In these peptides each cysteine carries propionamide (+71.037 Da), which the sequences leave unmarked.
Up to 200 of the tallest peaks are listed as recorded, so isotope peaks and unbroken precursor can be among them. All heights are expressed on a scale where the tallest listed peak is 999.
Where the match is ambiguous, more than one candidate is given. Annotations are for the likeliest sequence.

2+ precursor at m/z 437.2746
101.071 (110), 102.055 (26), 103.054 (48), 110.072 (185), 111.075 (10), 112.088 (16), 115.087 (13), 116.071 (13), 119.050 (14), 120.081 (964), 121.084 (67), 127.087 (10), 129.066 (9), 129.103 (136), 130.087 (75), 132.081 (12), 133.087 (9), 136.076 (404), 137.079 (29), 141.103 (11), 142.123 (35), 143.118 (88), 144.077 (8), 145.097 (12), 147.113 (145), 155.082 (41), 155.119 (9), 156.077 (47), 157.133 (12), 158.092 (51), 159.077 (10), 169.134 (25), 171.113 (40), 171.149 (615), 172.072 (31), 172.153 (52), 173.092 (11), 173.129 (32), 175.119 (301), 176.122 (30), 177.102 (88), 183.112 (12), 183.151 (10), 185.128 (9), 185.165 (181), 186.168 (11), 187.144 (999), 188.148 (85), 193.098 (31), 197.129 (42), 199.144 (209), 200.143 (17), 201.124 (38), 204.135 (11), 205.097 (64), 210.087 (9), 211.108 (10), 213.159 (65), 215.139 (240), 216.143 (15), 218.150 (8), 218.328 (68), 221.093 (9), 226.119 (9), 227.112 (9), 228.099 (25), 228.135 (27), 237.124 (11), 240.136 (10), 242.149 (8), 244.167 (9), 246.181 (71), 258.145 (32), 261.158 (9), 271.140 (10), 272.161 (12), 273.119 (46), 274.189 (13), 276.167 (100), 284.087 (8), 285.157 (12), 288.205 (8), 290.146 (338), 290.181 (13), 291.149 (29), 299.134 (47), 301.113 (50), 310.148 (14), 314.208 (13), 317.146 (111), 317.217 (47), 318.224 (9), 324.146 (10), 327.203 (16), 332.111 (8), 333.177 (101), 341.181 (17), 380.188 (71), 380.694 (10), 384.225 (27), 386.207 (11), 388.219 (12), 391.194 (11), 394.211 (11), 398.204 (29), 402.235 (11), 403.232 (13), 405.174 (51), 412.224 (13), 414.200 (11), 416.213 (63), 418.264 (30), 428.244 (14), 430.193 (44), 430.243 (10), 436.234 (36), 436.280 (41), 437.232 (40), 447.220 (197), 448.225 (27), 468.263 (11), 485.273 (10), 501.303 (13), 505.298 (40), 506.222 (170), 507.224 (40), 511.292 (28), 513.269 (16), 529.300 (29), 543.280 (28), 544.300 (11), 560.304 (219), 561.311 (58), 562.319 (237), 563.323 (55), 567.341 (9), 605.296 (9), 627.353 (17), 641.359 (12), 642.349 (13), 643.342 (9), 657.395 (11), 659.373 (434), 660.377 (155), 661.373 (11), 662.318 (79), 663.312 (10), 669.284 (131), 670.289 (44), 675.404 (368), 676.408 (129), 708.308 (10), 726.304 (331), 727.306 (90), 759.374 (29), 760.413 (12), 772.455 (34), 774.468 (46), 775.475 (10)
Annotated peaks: 147.113 (y1), 246.181 (y2), 317.217 (y3), 418.264 (y4), 505.298 (y5), 562.319 (y6), 675.404 (y7), 774.468 (y8), 199.144 (b2), 129.103 (y1-18), 130.087 (y1-17), 201.124 (y4-17(2+)), 657.395 (y7-18), 171.149 (a2), 240.136 (internal-IGS-18), 258.145 (internal-IGS), 272.161 (internal-TAV), 317.146 (internal-GSTA), 172.153 (a2 iso1), 563.323 (y6 iso1), 676.408 (y7 iso1), 775.475 (y8 iso1)
Match: VVIGSTAVK (0.99)
Elemental formula: C39H72N10O12
Mass error: +1.7 ppm
Cleavages seen: 8 of 8
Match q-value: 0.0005
Neutral mass: 872.535 Da
Probably mixed in: FGYTDDR, 2+, precursor 437.19. Ions: 175.119 (y1), 205.097 (b2), 290.146 (y2), 405.174 (y3), 506.222 (y4), 669.284 (y5), 726.304 (y6)

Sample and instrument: Digestion of the proteins employed trypsin. Measurements were performed with Q Exactive as the instrument.